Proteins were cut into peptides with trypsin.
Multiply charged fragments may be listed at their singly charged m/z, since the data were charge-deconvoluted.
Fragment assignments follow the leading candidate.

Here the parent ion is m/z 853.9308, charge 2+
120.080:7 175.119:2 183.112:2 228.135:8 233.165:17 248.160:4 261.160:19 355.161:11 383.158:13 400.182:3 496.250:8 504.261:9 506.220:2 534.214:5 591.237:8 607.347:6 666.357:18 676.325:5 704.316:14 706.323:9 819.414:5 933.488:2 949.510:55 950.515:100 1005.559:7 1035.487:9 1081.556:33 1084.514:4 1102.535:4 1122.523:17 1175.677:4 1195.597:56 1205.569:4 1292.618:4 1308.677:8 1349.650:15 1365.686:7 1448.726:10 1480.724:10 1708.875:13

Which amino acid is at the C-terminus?
Arginine, written R.

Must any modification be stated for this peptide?
Yes. On the peptide: deamidation on N6.

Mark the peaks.
175.119 → y1
228.135 → b2
400.182 → int(NGIN(deam))
496.250 → y4
666.357 → y6
949.510 → y9
1308.677 → y12
1365.686 → y13

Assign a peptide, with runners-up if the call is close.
{"LNNGIN(deam)MPSVGLGTYR": "95%"}

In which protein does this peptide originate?
Uncharacterized protein LOC113495977 (LOC113495977, A0A7E5VRM7, Trichoplusia ni), residues 16 to 31.